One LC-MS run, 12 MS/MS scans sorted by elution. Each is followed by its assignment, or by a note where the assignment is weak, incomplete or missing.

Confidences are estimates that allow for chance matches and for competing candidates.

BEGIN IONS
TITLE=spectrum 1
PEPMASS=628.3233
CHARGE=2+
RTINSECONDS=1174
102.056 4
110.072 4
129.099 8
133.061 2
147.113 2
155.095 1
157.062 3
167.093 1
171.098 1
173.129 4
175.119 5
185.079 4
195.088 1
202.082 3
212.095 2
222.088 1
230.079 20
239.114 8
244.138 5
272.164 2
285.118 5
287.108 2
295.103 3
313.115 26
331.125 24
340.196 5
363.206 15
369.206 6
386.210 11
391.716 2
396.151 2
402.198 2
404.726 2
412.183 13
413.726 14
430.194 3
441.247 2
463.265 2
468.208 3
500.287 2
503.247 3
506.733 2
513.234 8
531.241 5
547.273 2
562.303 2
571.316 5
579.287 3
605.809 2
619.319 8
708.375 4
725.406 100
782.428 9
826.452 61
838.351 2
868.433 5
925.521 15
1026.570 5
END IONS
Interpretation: N(+0.98)NTVTPGGKPNR
Confidence in the match: 0.80
Close rivals: NN(+0.98)TVTPGGKPNR, probability 0.20
Peak annotations, assuming the first: 175.12 -> y1, 202.08 -> a2, 230.08 -> b2, 313.12 -> b3-H2O, 331.13 -> b3, 340.20 -> internal KPN, 363.21 -> y7++, 402.20 -> a4, 404.73 -> y8-H2O++, 412.18 -> b4-H2O, 413.73 -> y8++, 430.19 -> b4, 463.27 -> y9++, 503.25 -> a5, 513.23 -> b5-H2O, 531.24 -> b5, 619.32 -> precursor-H2O++, 708.38 -> y7-NH3, 725.41 -> y7, 826.45 -> y8, 925.52 -> y9, 1026.57 -> y10

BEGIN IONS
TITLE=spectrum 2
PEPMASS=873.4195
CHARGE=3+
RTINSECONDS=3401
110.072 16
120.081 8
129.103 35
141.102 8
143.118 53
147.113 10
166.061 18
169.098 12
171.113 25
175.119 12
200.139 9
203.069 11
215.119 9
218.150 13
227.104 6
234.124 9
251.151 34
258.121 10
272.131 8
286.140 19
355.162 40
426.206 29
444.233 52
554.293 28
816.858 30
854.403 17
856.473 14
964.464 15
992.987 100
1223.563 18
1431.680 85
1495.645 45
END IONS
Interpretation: AVDSSTAPAADAKPSPADSGFASAPEAK with an M+2 precursor
Confidence in the match: 0.90
Modified residues: none
Elemental formula: C111H174N30O43
Theoretical neutral mass: 2615.2351 Da
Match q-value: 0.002
Order taken from the database: A1-V2, S4-A7, P8-K13, P14-D18, S19-E26
Peak annotations: 120.08 -> imm(F), 129.10 -> y1-H2O, 141.10 -> internal AP-CO, 143.12 -> a2, 147.11 -> y1, 169.10 -> internal AP, 171.11 -> b2, 200.14 -> y2-H2O, 218.15 -> y2, 227.10 -> internal PE, 286.14 -> b3, 355.16 -> b4-H2O, 554.29 -> internal PAADAK, 964.46 -> y10, 992.99 -> y21++, 1223.56 -> y26++, 1431.68 -> y15

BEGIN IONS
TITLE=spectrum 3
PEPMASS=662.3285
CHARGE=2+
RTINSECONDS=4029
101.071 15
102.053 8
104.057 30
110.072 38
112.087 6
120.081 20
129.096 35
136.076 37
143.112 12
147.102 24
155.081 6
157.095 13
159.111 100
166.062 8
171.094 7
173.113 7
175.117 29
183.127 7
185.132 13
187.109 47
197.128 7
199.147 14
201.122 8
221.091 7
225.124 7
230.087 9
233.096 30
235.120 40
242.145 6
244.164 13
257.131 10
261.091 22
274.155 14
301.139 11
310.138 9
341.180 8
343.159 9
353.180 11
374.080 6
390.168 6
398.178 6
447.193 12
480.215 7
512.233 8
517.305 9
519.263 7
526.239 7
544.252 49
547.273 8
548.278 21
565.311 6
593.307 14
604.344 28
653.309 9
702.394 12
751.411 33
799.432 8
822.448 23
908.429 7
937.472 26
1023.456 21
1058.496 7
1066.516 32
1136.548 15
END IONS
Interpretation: SVIDNLHPHYGA with an M+1 precursor
Confidence in the match: 0.99
Modified residues: none
Elemental formula: C59H87N17O18
Theoretical neutral mass: 1321.6415 Da
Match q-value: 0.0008
Order taken from the database: S1-V2, N5-H7, Y10-A12
Peak annotations: 110.07 -> imm(H), 136.08 -> imm(Y), 159.11 -> a2, 187.11 -> b2, 310.14 -> y3, 343.16 -> internal IDN, 398.18 -> internal PHY, 447.19 -> y4, 480.22 -> internal DNLH, 512.23 -> y9++, 544.25 -> y5, 653.31 -> precursor-NH3++, 908.43 -> y8, 1023.46 -> y9, 1136.55 -> y10

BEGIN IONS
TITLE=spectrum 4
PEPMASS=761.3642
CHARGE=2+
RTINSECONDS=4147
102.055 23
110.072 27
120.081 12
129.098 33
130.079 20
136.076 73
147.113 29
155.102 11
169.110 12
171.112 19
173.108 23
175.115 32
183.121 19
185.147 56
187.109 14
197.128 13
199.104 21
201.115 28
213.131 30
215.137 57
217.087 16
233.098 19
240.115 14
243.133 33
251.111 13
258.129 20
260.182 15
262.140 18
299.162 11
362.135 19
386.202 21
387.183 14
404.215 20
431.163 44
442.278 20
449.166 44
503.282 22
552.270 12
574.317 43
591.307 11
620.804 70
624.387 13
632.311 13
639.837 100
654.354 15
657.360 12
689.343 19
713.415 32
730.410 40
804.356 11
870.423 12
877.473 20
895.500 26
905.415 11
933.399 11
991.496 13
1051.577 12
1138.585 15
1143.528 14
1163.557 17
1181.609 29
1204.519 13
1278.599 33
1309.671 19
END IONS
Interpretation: IEDGDNFGVAVQEK with an M+1 precursor
Confidence in the match: 0.99
Modified residues: none
Elemental formula: C65H101N17O25
Theoretical neutral mass: 1519.7155 Da
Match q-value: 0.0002
Order taken from the database: I1-E2, G4-N6, G8-V9, Q12-E13
Peak annotations: 102.06 -> imm(E), 120.08 -> imm(F), 147.11 -> y1, 215.14 -> a2, 243.13 -> b2, 386.20 -> y3-H2O, 387.18 -> y3-NH3, 404.22 -> y3, 503.28 -> y4, 574.32 -> y5, 730.41 -> y7, 877.47 -> y8, 1163.56 -> y11, 1278.60 -> y12

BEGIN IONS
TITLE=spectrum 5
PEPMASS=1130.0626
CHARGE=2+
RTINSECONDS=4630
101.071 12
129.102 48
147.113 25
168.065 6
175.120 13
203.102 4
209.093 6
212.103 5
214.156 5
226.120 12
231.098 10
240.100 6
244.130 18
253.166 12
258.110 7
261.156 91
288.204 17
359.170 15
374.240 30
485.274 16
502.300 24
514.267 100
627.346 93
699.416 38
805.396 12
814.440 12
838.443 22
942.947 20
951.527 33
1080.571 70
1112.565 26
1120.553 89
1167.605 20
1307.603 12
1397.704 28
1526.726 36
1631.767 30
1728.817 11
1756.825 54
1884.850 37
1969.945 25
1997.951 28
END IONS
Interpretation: IREDLPNLESTEETEQINK with an M+1 precursor
Confidence in the match: 0.99
Modified residues: none
Elemental formula: C94H156N26O38
Theoretical neutral mass: 2257.1074 Da
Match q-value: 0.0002
Order taken from the database: I1-D4, P6-N7, T11-E12, T14-E15
Peak annotations: 101.07 -> imm(Q), 129.10 -> y1-H2O, 147.11 -> y1, 203.10 -> internal TE-CO, 212.10 -> internal PN, 231.10 -> internal TE, 240.10 -> internal EQ-H2O, 244.13 -> y2-NH3, 253.17 -> b2-NH3, 258.11 -> internal EQ, 261.16 -> y2, 374.24 -> y3, 485.27 -> y4-NH3, 502.30 -> y4, 514.27 -> b4, 627.35 -> b5, 805.40 -> b14-H2O++, 838.44 -> b7, 942.95 -> b16++, 951.53 -> b8, 1080.57 -> b9, 1120.55 -> precursor-H2O++, 1167.61 -> b10, 1307.60 -> y11, 1397.70 -> b12, 1526.73 -> b13, 1631.77 -> y14, 1756.83 -> b15, 1997.95 -> b17

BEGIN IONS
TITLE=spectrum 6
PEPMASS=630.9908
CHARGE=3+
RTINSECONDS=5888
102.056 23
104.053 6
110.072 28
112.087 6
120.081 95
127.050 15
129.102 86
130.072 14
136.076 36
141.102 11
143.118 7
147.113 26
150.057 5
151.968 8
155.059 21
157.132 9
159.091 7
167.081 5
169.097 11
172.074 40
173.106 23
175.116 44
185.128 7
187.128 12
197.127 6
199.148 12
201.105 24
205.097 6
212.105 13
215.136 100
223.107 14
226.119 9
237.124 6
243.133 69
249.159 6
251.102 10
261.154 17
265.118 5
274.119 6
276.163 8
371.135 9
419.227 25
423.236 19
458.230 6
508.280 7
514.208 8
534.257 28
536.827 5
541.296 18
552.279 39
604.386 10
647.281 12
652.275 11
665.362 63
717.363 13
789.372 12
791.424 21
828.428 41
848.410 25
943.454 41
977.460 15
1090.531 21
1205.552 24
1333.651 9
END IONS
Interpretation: LEVDVKDLESQVDSANK with an M+2 precursor
Confidence in the match: 0.99
Modified residues: none
Elemental formula: C79H133N21O32
Theoretical neutral mass: 1887.9426 Da
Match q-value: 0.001
Order taken from the database: L1-E2, V3-V5, S10-V12, S14-A15
Peak annotations: 102.06 -> imm(E), 129.10 -> y1-H2O, 147.11 -> y1, 215.14 -> a2, 243.13 -> b2, 261.15 -> y2, 419.23 -> y4, 534.26 -> y5, 848.41 -> y8, 977.46 -> y9, 1090.53 -> y10, 1205.55 -> y11, 1333.65 -> y12

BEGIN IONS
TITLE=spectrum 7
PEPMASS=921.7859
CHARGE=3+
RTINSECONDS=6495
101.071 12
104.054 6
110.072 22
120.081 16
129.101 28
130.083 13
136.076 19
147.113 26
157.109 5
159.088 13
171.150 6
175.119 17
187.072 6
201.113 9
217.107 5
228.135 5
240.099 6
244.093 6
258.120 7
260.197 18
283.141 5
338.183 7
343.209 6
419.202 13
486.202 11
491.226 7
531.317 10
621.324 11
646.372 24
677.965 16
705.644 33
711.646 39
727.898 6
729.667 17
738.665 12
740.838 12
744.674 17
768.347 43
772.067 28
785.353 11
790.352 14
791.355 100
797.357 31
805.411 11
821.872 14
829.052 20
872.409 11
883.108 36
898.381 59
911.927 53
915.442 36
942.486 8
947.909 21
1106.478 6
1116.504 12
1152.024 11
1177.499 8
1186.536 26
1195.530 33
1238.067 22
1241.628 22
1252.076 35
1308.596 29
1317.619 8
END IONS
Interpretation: DAFDAGERPSFDRDTDVHTVASLLK with an M+1 precursor
Confidence in the match: 0.90
Modified residues: none
Elemental formula: C119H184N34O42
Theoretical neutral mass: 2761.3307 Da
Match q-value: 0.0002
Order taken from the database: F3-D12, R13-D14, T15-D16, H18-V20
Peak annotations: 110.07 -> imm(H), 120.08 -> imm(F), 129.10 -> y1-H2O, 147.11 -> y1, 187.07 -> b2, 244.09 -> internal DAG, 260.20 -> y2, 338.18 -> internal VHT, 419.20 -> internal FDR, 727.90 -> y13++, 790.35 -> b14++, 883.11 -> y24+++, 898.38 -> b16++, 915.44 -> precursor-H2O+++, 942.49 -> y17-NH3++, 947.91 -> b17++, 1116.50 -> b20++, 1152.02 -> b21++, 1186.54 -> b22-H2O++, 1195.53 -> b22++, 1252.08 -> b23++, 1308.60 -> b24++

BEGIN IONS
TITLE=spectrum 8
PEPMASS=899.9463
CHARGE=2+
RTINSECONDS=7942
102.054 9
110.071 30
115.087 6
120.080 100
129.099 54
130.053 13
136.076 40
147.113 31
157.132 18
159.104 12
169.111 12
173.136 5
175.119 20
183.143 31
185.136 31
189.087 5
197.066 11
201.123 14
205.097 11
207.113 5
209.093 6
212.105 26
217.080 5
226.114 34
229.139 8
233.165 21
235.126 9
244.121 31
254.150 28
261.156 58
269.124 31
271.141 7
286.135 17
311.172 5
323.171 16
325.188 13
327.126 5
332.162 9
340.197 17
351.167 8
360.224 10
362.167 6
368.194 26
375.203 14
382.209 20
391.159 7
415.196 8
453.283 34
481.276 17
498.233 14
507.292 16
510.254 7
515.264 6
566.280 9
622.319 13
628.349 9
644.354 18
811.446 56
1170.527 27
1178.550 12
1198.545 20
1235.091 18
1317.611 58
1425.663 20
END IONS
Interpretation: LPNGVFGSEFQDFVNK with an M+1 precursor
Confidence in the match: 0.99
Modified residues: none
Elemental formula: C83H120N20O25
Theoretical neutral mass: 1796.8733 Da
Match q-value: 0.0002
Order taken from the database: L1-N3, G7-Q11
Peak annotations: 102.05 -> imm(E), 120.08 -> imm(F), 147.11 -> y1, 261.16 -> y2, 269.12 -> internal PNG, 271.14 -> internal NGV, 325.19 -> b3, 360.22 -> y3, 368.19 -> internal PNGV, 382.21 -> b4, 391.16 -> internal FQD, 453.28 -> a5, 481.28 -> b5, 507.29 -> y4, 515.26 -> internal PNGVF, 622.32 -> y5, 628.35 -> b6, 1317.61 -> y11

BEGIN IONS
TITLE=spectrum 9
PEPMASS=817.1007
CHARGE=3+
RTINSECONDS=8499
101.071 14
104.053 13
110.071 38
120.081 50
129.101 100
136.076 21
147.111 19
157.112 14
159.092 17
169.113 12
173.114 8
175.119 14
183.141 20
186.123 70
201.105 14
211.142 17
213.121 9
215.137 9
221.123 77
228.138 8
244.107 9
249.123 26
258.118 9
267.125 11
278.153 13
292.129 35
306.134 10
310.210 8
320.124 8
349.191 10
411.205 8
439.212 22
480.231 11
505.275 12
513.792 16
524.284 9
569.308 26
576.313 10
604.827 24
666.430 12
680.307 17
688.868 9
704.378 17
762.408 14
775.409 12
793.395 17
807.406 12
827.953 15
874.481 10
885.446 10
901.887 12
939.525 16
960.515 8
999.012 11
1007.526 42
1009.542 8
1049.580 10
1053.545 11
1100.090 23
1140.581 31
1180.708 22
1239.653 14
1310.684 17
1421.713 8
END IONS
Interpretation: TFGKPIVEHQAVSFLLAEMAMK with an M+2 precursor
Confidence in the match: 0.99
Modified residues: none
Elemental formula: C112H179N27O30S2
Theoretical neutral mass: 2446.2753 Da
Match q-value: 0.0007
Order taken from the database: T1-F2, G3-K4, P5-H9, F14-L15, A17-E18
Peak annotations: 101.07 -> imm(Q), 104.05 -> imm(M), 110.07 -> imm(H), 120.08 -> imm(F), 129.10 -> y1-H2O, 147.11 -> y1, 186.12 -> internal GK, 211.14 -> internal PI, 249.12 -> b2, 278.15 -> y2, 310.21 -> internal PIV, 349.19 -> y3, 480.23 -> y4, 505.28 -> b9++, 569.31 -> b10++, 576.31 -> internal PIVEH, 604.83 -> b11++, 680.31 -> y6, 688.87 -> b13-H2O++, 704.38 -> internal PIVEHQ, 762.41 -> b14-H2O++, 793.40 -> y7, 827.95 -> b15++, 999.01 -> y18-NH3++, 1007.53 -> y18++, 1009.54 -> b9, 1053.55 -> y9, 1100.09 -> y20++, 1140.58 -> y10, 1239.65 -> y11, 1310.68 -> y12, 1421.71 -> y13-NH3

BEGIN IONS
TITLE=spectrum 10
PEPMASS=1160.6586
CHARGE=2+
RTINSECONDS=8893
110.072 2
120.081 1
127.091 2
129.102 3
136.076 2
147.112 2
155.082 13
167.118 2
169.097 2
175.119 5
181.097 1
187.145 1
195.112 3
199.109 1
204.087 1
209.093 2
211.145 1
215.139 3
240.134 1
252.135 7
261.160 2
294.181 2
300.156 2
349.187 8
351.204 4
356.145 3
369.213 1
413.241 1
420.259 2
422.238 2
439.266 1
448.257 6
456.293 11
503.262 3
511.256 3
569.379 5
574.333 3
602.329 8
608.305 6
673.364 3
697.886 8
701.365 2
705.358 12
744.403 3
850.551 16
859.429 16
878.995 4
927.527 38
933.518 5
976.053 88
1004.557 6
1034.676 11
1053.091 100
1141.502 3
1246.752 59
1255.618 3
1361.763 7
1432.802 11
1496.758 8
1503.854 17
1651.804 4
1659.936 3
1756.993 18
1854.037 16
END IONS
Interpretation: LTPGPPPGVAADPDALPALLPALR with an M+1 precursor
Confidence in the match: 0.99
Modified residues: none
Elemental formula: C107H175N27O30
Theoretical neutral mass: 2318.2998 Da
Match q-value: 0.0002
Order taken from the database: L1-T2, G8-V9, A10-D12, P13-D14, A15-L16, P17-L19, P21-L23
Peak annotations: 155.08 -> internal PG, 167.12 -> internal PP-CO, 169.10 -> internal PA, 175.12 -> y1, 181.10 -> internal TP-H2O, 187.15 -> a2, 195.11 -> internal PP, 199.11 -> internal TP, 211.15 -> internal LP, 215.14 -> b2, 252.14 -> internal PGP, 294.18 -> b3-H2O, 300.16 -> internal DAL, 349.19 -> internal PGPP, 351.20 -> b4-H2O, 369.21 -> b4, 422.24 -> internal PPGVA, 439.27 -> y4-NH3, 448.26 -> b5-H2O, 456.29 -> y4, 503.26 -> internal PGPPPG, 569.38 -> y5, 850.55 -> y8, 879.00 -> y18++, 927.53 -> y19++, 976.05 -> y20++, 1004.56 -> y21++, 1034.68 -> y10, 1053.09 -> y22++, 1246.75 -> y12, 1503.85 -> y15, 1659.94 -> y17, 1756.99 -> y18, 1854.04 -> y19

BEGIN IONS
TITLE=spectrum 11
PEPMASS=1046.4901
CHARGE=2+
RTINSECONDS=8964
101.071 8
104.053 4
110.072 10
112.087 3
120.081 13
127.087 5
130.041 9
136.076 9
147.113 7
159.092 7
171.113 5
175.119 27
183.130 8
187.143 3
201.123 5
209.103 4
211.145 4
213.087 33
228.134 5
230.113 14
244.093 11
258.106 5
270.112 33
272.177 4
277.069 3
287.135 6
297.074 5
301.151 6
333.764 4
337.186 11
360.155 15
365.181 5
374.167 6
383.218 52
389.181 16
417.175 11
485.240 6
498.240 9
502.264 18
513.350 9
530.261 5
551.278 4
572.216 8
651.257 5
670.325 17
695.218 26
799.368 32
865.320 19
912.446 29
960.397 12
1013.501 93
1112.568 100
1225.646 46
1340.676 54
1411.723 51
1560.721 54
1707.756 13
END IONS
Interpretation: LGPDFC(+45.99)ADIVTIETADHAR with an M+2 precursor
Confidence in the match: 0.99
Modified residues: methylthio (MMTS) blocking on C6
Elemental formula: C89H140N24O30S2
Theoretical neutral mass: 2088.9609 Da
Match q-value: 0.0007
Order taken from the database: L1-G2, P3-F5, T14-A15, H17-A18
Peak annotations: 110.07 -> imm(H), 112.09 -> imm(R-NH3), 120.08 -> imm(F), 171.11 -> b2, 175.12 -> y1, 201.12 -> internal VT, 209.10 -> internal HA, 213.09 -> internal PD, 297.07 -> internal FC(+45.99), 360.16 -> internal PDF, 365.18 -> b4-H2O, 383.22 -> y3, 417.18 -> internal GPDF, 498.24 -> y4, 502.26 -> a5, 530.26 -> b5, 670.33 -> y6, 695.22 -> internal PDFC(+45.99)AD, 799.37 -> y7, 865.32 -> b8, 912.45 -> y8, 960.40 -> b9-H2O, 1013.50 -> y9, 1112.57 -> y10, 1225.65 -> y11, 1340.68 -> y12, 1411.72 -> y13, 1560.72 -> y14, 1707.76 -> b16

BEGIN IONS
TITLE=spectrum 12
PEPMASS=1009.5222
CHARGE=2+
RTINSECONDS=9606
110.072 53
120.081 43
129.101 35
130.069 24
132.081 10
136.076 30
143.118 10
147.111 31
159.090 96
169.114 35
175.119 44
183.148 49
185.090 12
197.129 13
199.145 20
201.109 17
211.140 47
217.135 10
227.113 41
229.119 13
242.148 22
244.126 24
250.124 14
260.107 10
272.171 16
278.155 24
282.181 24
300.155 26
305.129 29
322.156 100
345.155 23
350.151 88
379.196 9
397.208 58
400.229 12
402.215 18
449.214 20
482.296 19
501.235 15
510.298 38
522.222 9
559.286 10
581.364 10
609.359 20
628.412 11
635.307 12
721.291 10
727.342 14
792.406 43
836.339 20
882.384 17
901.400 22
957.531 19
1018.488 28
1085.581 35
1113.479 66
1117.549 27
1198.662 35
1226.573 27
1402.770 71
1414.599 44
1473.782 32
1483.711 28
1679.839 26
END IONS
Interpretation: SAWAEAGFLQEAELLNLR
Confidence in the match: 0.90
Modified residues: none
Elemental formula: C91H140N24O28
Theoretical neutral mass: 2017.0269 Da
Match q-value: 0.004
Order taken from the database: S1-W3, A4-E5, G7-F8, E11-E13, L14-L17
Peak annotations: 120.08 -> imm(F), 159.09 -> imm(W), 175.12 -> y1, 345.16 -> b3, 628.41 -> y5, 957.53 -> y8, 1085.58 -> y9, 1198.66 -> y10, 1402.77 -> y12, 1473.78 -> y13

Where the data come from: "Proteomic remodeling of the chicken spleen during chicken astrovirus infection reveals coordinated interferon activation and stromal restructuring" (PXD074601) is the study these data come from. Material from Gallus gallus was analysed. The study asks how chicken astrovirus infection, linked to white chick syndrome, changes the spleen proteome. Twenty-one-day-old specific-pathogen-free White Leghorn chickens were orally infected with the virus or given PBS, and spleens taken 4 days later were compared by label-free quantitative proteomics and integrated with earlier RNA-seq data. Recorded for this sample: strain: specific-pathogen-free White Leghorn; material: spleen; time: 4 days post-infection. Protease: trypsin. MS instrument: Q Exactive.